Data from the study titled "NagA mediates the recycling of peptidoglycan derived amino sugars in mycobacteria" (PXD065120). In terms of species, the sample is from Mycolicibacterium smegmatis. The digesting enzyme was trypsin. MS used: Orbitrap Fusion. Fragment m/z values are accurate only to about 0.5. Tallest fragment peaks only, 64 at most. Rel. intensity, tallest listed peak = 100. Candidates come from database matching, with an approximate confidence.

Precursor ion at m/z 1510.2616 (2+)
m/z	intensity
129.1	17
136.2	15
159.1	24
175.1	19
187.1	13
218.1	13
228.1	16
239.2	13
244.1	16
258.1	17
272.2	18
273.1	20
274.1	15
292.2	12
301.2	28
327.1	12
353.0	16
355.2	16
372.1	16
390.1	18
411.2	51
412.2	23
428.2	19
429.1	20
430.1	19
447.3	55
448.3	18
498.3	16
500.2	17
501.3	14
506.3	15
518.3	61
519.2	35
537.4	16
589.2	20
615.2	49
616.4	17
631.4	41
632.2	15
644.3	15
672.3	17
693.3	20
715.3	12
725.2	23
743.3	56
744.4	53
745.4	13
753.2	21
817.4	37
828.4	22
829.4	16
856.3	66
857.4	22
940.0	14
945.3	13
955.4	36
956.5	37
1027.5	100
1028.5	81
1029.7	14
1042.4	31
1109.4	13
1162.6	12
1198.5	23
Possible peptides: {"HYQADGAIVSPTPLQEDGIPLWIAGGGEK": "99%"}
Modified residues: none | Chemical formula: C136H207N35O43 | Calculated mass: 3018.5087 Da | Cleavages seen: 15 of 28 | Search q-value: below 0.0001 | From protein: Luciferase-like protein (MSMEI_5564, I7GFN4) | Position in protein: 161-189 | Protein's organism: Mycolicibacterium smegmatis | Order not shown by the fragments: H1-Y2, P11-I19, P20-L21, G26-K29
Peak annotations: 390.1 y4; 447.3 y5; 518.3 y6; 631.4 y7; 817.4 y8; 1027.5 y10; 301.2 b2; 429.1 b3; 500.2 b4; 615.2 b5; 672.3 b6; 743.3 b7; 856.3 b8; 955.4 b9; 1042.4 b10; 129.1 y1-H2O; 258.1 y2-H2O; 372.1 y4-H2O; 411.2 b3-H2O; 725.2 b7-H2O; 273.1 a2; 644.3 a6; 715.3 a7; 828.4 a8; 136.2 imm. Y; 159.1 imm. W; 448.3 y5 13C; 632.2 y7 13C; 857.4 b8 13C; 1028.5 y10 13C